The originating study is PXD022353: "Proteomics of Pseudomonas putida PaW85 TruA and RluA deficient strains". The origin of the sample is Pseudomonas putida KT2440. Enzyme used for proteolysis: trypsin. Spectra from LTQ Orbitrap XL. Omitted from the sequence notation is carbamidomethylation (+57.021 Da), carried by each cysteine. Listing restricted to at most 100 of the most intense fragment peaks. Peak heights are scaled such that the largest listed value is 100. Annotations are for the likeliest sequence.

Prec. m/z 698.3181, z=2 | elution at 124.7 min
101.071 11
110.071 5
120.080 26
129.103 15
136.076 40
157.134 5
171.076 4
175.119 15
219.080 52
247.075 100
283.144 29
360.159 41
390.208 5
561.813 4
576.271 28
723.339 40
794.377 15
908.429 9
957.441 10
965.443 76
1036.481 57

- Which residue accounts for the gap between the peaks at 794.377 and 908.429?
  The observed gap, 114.052, agrees with the residue mass of asparagine (N), 114.043.

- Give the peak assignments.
  175.119 [y1 +R], 390.208 [y4 +AGS], 576.271 [y6 +GE], 723.339 [y7 +F], 794.377 [y8 +A], 908.429 [y9 +N], 965.443 [y10 +G], 1036.481 [y11 +A], 247.075 [b2 +DM], 360.159 [b3 +L], 219.080 [a2], 120.080 [imm F]

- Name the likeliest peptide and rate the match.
  DMLAGNAFGEAGSR
Confidence in the match: 99%
Also possible: none found

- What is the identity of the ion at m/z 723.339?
  m/z 723.339 = y7; the last 7 residues (FGEAGSR), charge 1+.

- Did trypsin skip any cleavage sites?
  The peptide contains none.

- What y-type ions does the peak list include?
  y1, y4, y6, y7, y8, y9, y10 and y11.